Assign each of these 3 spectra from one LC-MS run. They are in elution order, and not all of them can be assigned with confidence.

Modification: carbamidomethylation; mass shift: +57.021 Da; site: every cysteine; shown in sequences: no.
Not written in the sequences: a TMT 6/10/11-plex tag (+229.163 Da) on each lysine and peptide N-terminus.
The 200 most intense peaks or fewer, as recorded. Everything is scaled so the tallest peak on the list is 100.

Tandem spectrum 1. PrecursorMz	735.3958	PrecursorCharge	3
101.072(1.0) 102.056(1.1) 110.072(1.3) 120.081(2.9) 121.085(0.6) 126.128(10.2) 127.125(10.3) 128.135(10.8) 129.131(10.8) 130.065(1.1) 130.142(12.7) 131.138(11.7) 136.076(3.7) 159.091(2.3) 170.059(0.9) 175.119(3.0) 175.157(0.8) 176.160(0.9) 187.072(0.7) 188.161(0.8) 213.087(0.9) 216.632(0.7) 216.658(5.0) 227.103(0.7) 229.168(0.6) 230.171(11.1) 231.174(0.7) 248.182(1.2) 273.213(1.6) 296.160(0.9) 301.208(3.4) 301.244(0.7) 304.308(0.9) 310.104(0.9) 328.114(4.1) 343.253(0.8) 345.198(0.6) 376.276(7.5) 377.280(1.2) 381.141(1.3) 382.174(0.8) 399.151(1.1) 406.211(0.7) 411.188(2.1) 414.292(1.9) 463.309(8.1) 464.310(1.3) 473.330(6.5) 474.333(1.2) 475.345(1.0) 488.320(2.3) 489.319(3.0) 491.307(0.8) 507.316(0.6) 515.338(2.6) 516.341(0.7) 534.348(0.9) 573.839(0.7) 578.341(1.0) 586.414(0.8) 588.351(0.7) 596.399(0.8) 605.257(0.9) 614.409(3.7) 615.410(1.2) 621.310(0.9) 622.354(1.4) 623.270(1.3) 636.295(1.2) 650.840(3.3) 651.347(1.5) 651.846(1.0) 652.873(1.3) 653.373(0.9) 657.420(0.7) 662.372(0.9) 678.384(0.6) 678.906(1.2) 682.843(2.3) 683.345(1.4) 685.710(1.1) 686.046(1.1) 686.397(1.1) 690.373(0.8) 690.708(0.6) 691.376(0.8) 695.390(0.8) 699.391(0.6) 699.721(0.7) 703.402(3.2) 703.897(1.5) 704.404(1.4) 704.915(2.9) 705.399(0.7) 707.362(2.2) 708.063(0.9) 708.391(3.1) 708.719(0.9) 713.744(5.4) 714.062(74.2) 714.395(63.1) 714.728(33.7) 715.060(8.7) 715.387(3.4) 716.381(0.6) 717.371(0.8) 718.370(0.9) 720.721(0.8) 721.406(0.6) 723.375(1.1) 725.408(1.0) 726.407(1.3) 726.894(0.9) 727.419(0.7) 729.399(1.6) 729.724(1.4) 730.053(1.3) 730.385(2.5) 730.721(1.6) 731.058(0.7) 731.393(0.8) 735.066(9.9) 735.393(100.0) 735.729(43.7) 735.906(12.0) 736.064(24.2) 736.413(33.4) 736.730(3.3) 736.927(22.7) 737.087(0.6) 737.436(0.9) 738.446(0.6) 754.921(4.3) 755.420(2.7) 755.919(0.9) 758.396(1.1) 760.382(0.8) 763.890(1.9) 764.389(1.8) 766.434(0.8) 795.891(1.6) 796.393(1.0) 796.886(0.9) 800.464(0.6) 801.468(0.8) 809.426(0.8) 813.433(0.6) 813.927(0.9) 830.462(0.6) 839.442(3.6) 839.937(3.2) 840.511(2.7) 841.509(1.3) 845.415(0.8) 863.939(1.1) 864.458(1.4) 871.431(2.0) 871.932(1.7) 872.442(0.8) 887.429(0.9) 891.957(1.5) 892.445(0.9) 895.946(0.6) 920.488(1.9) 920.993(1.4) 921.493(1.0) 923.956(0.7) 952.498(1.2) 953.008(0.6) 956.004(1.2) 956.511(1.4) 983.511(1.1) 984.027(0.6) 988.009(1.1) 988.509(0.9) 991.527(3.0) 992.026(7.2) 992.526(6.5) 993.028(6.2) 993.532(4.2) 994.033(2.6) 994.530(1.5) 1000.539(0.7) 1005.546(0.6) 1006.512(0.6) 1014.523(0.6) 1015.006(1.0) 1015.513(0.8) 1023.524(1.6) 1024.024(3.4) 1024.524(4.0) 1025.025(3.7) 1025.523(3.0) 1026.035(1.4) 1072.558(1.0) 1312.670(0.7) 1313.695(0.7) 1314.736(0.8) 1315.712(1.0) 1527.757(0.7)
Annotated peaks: no assignments
Leading candidate: no peptide assigned
Neutral mass: 2203.166 Da

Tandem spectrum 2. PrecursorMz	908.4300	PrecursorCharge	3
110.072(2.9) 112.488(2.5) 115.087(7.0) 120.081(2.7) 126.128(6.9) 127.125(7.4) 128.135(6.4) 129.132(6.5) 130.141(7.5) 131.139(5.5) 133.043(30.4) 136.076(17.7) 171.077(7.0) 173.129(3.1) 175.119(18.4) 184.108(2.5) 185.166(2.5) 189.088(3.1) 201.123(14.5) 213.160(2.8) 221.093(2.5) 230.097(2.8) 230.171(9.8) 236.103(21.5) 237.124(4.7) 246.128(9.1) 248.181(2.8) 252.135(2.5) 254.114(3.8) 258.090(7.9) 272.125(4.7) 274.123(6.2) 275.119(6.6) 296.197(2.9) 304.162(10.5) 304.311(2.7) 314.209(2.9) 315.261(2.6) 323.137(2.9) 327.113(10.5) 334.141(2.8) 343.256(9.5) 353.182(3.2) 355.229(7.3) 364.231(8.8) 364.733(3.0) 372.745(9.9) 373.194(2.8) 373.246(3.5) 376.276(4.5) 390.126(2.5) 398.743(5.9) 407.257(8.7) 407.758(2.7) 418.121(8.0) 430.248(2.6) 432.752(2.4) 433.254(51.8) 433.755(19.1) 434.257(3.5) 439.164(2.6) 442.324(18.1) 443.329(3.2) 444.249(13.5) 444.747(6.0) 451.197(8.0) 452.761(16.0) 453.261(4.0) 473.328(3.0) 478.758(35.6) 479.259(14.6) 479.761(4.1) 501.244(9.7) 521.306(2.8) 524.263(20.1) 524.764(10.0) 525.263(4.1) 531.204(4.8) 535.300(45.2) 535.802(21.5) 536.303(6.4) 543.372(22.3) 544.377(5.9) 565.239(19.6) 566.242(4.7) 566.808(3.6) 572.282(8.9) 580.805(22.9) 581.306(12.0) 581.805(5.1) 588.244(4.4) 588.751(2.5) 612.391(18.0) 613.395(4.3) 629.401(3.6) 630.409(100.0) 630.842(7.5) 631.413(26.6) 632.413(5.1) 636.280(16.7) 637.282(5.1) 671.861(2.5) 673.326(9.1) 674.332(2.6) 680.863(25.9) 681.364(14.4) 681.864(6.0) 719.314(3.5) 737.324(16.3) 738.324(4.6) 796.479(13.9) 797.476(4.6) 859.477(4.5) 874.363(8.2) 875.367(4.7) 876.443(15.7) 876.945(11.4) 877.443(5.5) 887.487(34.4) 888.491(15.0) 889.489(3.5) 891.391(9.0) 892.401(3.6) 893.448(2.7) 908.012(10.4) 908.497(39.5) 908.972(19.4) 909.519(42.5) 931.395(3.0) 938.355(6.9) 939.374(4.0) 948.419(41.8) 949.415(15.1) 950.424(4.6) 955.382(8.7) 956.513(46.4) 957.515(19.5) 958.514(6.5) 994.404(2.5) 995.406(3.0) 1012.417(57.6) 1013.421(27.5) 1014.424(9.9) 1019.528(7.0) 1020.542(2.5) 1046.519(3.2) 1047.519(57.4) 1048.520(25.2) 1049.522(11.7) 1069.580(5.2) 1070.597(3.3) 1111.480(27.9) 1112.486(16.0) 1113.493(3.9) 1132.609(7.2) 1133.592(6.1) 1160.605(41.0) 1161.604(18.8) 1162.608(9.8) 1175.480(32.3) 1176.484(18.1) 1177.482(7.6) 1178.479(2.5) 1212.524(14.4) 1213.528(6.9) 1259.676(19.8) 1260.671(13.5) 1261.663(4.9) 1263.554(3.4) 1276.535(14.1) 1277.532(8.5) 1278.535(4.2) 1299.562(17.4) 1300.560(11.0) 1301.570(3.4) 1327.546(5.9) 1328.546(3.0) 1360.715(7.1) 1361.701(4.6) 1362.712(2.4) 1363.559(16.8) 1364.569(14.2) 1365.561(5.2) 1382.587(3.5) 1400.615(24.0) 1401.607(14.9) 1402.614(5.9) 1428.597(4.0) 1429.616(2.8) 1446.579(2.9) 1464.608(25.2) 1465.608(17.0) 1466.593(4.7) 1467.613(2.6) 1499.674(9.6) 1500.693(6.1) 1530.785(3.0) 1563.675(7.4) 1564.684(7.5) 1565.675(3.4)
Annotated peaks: 175.119 = y1; 304.162 = y2; 451.197 = y3; 565.239 = y4; 636.280 = y5; 737.324 = y6; 1012.417 = y8; 1175.480 = y9; 588.244 = y9^2; 1276.535 = y10; 1363.559 = y11; 1464.608 = y12; 1563.675 = y13; 343.256 = b1; 442.324 = b2; 543.372 = b3; 630.409 = b4; 887.487 = b6; 1047.519 = b7; 1160.605 = b8; 1259.676 = b9; 1360.715 = b10; 501.244 = y4-64; 572.282 = y5-64; 673.326 = y6-64; 719.314 = y6-18; 891.391 = y7-64; 948.419 = y8-64; 994.404 = y8-18; 1111.480 = y9-64; 1212.524 = y10-64; 1299.562 = y11-64; 1400.615 = y12-64; 1499.674 = y13-64; 612.391 = b4-18; 1530.785 = b12-18; 315.261 = a1; 1019.528 = a7; 1132.609 = a8; 171.077 = internal TS-18; 173.129 = internal VT-28; 185.166 = internal IV-28; 189.088 = internal TS; 201.123 = internal VT; 213.160 = internal IV; 221.093 = internal YG; 230.097 = internal PC-28; 246.128 = internal CI-28; 258.090 = internal PC; 274.123 = internal CI; 296.197 = internal IVT-18; 314.209 = internal IVT; 373.194 = internal CIV; 418.121 = internal PCC; 439.164 = internal YGW[+31.9898]; 531.204 = internal PCCI; 133.043 = imm. C(cam); 136.076 = imm. Y; 230.171 = tag ion; 126.128 = reporter; 127.125 = reporter; 128.135 = reporter; 129.132 = reporter; 130.141 = reporter; 131.139 = reporter; 443.329 = b2 13C; 544.377 = b3 13C; 566.242 = y4 13C; 588.751 = y9^2 13C; 613.395 = b4-18 13C; 631.413 = b4 13C; 632.413 = b4 13C2; 637.282 = y5 13C; 674.332 = y6-64 13C; 738.324 = y6 13C; 888.491 = b6 13C; 889.489 = b6 13C2; 892.401 = y7-64 13C; 949.415 = y8-64 13C; 950.424 = y8-64 13C2; 995.406 = y8-18 13C; 1013.421 = y8 13C; 1014.424 = y8 13C2; 1048.520 = b7 13C; 1049.522 = b7 13C2; 1112.486 = y9-64 13C; 1113.493 = y9-64 13C2; 1161.604 = b8 13C; 1162.608 = b8 13C2; 1176.484 = y9 13C; 1177.482 = y9 13C2; 1178.479 = y9 13C3; 1213.528 = y10-64 13C; 1260.671 = b9 13C; 1261.663 = b9 13C2; 1277.532 = y10 13C; 1278.535 = y10 13C2; 1300.560 = y11-64 13C; 1301.570 = y11-64 13C2; 1364.569 = y11 13C; 1401.607 = y12-64 13C; 1402.614 = y12-64 13C2; 1465.608 = y12 13C; 1564.684 = y13 13C; 1565.675 = y13 13C2
Leading candidate: LVTSPCCIVTSTYGW[+31.9898]TANM[+15.9949]ER (high, 90%)
Intensity explained: 60% | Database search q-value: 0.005 | Neutral mass: 2722.268 Da

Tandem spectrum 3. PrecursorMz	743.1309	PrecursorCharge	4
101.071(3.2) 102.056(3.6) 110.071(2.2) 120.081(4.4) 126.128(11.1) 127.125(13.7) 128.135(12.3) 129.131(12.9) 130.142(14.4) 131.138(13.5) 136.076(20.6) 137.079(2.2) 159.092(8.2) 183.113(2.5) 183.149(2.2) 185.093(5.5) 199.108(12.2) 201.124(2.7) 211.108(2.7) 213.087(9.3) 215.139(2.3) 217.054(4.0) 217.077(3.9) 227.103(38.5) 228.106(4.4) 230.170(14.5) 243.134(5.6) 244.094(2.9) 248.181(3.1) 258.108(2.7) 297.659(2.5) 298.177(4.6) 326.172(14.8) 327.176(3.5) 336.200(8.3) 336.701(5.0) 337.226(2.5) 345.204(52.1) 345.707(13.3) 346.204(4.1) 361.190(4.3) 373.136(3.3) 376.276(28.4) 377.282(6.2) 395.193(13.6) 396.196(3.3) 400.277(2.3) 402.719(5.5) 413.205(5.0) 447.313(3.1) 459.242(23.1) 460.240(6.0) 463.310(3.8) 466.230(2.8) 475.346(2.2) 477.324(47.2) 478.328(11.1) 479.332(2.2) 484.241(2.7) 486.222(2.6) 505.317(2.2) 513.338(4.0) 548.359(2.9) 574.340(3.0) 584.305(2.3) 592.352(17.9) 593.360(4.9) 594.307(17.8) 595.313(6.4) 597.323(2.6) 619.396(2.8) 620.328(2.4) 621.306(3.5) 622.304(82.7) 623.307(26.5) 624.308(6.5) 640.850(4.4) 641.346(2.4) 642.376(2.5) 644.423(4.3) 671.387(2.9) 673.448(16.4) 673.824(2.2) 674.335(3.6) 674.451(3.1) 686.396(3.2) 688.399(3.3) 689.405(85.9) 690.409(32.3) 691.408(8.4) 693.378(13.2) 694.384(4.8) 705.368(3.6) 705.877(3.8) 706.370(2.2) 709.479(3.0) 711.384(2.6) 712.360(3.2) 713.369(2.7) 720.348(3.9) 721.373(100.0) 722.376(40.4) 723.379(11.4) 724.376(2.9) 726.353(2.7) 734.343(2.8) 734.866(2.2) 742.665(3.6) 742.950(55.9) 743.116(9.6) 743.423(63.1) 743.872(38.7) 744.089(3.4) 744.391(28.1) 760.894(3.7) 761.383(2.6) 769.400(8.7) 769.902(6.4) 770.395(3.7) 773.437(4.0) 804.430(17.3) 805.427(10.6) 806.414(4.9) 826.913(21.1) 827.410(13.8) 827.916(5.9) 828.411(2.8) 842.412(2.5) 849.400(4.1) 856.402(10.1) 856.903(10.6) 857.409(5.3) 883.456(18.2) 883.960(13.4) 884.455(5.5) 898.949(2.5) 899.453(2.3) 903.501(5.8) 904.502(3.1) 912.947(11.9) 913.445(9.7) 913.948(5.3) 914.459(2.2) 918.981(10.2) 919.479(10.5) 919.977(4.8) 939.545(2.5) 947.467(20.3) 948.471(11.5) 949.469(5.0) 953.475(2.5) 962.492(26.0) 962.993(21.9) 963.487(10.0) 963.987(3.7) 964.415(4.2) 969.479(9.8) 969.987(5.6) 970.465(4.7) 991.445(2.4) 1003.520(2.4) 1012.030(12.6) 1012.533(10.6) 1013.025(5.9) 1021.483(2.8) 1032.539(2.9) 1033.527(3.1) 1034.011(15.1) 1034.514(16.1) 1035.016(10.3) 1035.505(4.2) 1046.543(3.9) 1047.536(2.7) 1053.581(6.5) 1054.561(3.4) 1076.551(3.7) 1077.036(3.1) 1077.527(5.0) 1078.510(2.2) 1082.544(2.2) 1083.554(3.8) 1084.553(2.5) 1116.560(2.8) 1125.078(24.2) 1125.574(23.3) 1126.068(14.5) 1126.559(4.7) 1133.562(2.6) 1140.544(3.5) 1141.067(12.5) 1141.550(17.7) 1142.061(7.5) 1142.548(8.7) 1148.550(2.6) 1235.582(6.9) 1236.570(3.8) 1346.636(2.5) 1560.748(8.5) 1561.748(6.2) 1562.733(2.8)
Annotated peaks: 376.276 = y1; 477.324 = y2; 592.352 = y3; 689.405 = y4; 804.430 = y5; 402.719 = y5^2; 903.501 = y6; 1032.539 = y7; 705.368 = y10^2; 769.400 = y11^2; 826.913 = y12^2; 883.456 = y13^2; 918.981 = y14^2; 962.492 = y15^2; 1012.030 = y16^2; 1076.551 = y17^2; 1125.078 = y18^2; 459.242 = b2; 622.304 = b3; 721.373 = b4; 947.467 = b6; 1046.543 = b7; 1133.562 = b8; 574.340 = y3-18; 671.387 = y4-18; 336.200 = y4-18^2; 760.894 = y11-17^2; 953.475 = y15-18^2; 1003.520 = y16-17^2; 594.307 = a3; 693.378 = a4; 919.479 = a6; 185.093 = internal DP-28; 199.108 = internal PE-28; 213.087 = internal DP; 215.139 = internal IE-28; 227.103 = internal PE; 243.134 = internal IE; 244.094 = internal DQ; 326.172 = internal VPE; 413.205 = internal PEVS; 484.241 = internal PEVSA; 597.323 = internal PEVSAL; 101.071 = imm. Q; 102.056 = imm. E; 136.076 = imm. Y; 230.170 = tag ion; 126.128 = reporter; 127.125 = reporter; 128.135 = reporter; 129.131 = reporter; 130.142 = reporter; 131.138 = reporter; 137.079 = imm. Y 13C; 228.106 = internal PE 13C; 327.176 = internal VPE 13C; 336.701 = y4-18^2 13C; 377.282 = y1 13C; 478.328 = y2 13C; 479.332 = y2 13C2; 593.360 = y3 13C; 595.313 = a3 13C; 623.307 = b3 13C; 624.308 = b3 13C2; 690.409 = y4 13C; 691.408 = y4 13C2; 694.384 = a4 13C; 722.376 = b4 13C; 723.379 = b4 13C2; 724.376 = b4 13C3; 769.902 = y11^2 13C; 805.427 = y5 13C; 827.410 = y12^2 13C; 827.916 = y12^2 13C2; 828.411 = y12^2 13C3; 883.960 = y13^2 13C; 884.455 = y13^2 13C2; 904.502 = y6 13C; 948.471 = b6 13C; 949.469 = b6 13C2; 962.993 = y15^2 13C; 963.487 = y15^2 13C2; 963.987 = y15^2 13C3; 1012.533 = y16^2 13C; 1125.574 = y18^2 13C; 1126.068 = y18^2 13C2
Leading candidate: DNYVPEVSALDQEIIEVDPDTK plus a sodium ion in place of a proton (+21.982 Da), site not determined (high, 90%)
Neutral mass: 2968.494 Da

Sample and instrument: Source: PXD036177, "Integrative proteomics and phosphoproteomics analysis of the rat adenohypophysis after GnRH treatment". The sample originates from Rattus norvegicus. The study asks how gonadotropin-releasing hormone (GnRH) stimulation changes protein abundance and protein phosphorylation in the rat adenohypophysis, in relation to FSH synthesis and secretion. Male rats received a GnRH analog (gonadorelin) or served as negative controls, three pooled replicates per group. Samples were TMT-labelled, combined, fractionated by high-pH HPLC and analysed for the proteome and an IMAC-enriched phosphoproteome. Experimental condition: material: adenohypophysis; multiplexed conditions: negative control and GnRH (gonadorelin) treated. Digestion: trypsin. Fragmentation by HCD; spectra measured on Q Exactive HF.